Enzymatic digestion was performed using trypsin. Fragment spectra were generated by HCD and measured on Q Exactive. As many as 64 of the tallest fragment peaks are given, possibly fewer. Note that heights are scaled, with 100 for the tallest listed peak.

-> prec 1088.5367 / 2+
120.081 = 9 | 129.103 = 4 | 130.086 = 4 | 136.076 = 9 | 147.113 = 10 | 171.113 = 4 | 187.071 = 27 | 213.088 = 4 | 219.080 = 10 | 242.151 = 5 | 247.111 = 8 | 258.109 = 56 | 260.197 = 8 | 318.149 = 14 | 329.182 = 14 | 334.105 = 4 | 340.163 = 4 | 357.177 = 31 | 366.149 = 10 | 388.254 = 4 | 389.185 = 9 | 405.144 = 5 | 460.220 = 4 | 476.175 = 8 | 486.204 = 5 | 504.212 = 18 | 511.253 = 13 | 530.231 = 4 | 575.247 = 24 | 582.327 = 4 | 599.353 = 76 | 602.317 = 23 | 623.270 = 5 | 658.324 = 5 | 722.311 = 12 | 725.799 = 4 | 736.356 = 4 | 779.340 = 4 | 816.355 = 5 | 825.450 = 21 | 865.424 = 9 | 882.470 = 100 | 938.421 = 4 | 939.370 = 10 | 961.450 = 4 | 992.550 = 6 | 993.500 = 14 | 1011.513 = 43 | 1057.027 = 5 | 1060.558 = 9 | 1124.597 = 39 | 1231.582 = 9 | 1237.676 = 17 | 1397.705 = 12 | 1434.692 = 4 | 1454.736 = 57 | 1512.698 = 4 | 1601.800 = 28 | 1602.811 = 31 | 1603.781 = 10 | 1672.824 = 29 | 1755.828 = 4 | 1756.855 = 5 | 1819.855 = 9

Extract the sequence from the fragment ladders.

Since the precursor at m/z 1088.5367 has charge 2+, its neutral mass is 2175.059 Da.

For the y series, read from the C-terminus and start from water plus a proton (19.018):
y1 147.113: +128.095 = K
y2 260.197: +113.084 = L/I
y3 388.254: +128.057 = Q
y5 599.353: +211.099 = tentatively N + P, order unknown
y7 825.450: +226.097 = tentatively E + P, order unknown
y8 882.470: +57.020 = G
y9 1011.513: +129.043 = E
y10 1124.597: +113.084 = L/I
y11 1237.676: +113.079 = L/I
y12 1397.705: +160.029 = C(+57.02)
y13 1454.736: +57.031 = G
y14 1601.800: +147.064 = F
y15 1672.824: +71.024 = A
y16 1819.855: +147.031 = M(+15.99)
Going from the last y ion to the whole peptide (MH+): 356.21 = residues left unassigned

The b series goes from the N-terminus, and its starting value is a proton (1.007):
b? 187.071: +186.064 = tentatively W, or A + D, or E + G, order unknown
b? 258.109: +71.038 = A
b? 357.177: +99.068 = V
b? 504.212: +147.035 = M(+15.99)
b? 575.247: +71.035 = A
b? 722.311: +147.064 = F
b? 779.340: +57.029 = G
b? 939.370: +160.030 = C(+57.02)

Result: [gap 186.064]AVM[Oxidation]AFGC[Carbamidomethyl]LLEG[gap 226.097][gap 211.099]QLK, incomplete where a mass is shown. I and L are not distinguished.

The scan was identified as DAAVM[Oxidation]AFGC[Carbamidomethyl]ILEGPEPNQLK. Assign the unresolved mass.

DA weighs 186.064, for the gap of 186.064.
PE weighs 226.095, for the gap of 226.097.
PN weighs 211.096, for the gap of 211.099.
Its calculated mass is 2175.034 Da, and the precursor gives 2175.059.

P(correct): 90%
Annotation: {"F immonium": 120.08, "y1-H2O": 129.10, "y1-NH3": 130.09, "y1": 147.11, "int AV": 171.11, "b2": 187.07, "int M[Oxidation]A": 219.08, "int QL": 242.15, "int VM[Oxidation]": 247.11, "b3": 258.11, "y2": 260.20, "int AVM[Oxidation]": 318.15, "a4": 329.18, "int PNQ": 340.16, "b4": 357.18, "int M[Oxidation]AF": 366.15, "y3": 388.25, "int AAVM[Oxidation]": 389.19, "b5-H2O": 486.20, "b5": 504.21, "b6-CH4SO": 511.25, "b6": 575.25, "y5-NH3": 582.33, "y5": 599.35, "b7-CH4SO": 658.32, "b7": 722.31, "b8": 779.34, "y7": 825.45, "y8": 882.47, "b9": 939.37, "y9-H2O": 993.50, "y9": 1011.51, "y10": 1124.60, "y11": 1237.68, "y12": 1397.71, "y13": 1454.74, "y14": 1601.80, "y14 M+1": 1602.81, "y15": 1672.82, "y16": 1819.86}